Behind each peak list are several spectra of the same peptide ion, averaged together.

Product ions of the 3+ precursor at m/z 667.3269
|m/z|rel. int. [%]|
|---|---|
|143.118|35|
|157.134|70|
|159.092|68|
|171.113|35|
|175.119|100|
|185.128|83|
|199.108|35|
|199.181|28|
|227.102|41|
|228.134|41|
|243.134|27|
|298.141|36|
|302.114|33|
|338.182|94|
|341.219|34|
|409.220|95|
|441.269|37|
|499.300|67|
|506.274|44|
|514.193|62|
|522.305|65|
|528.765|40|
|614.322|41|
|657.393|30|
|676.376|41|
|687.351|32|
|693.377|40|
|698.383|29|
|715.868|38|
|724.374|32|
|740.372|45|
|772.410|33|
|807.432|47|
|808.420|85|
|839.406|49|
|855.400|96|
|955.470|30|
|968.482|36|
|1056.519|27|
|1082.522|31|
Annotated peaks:
y(1)	175.119
immonium W	159.092
y(4)	499.300
b(4)	514.193
y(9)^2+	528.765
y(6)	693.377
y(12)^2+	687.351
y(8)	955.470
y(9)	1056.519
Peptide matches:
* E(-18.01)TWDLFGITFDGHPNLR - 99%
PTMs: cyclisation to pyroglutamate on E1; Molecular formula: C93H130N24O26; Calculated mass: 1998.9588 Da; Matched intensity: 24%; Backbone bonds with an ion: 7 of 16; Protein's organism: Escherichia coli

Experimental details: The biological source of the sample is Escherichia coli. The spectra were recorded with HCD fragmentation.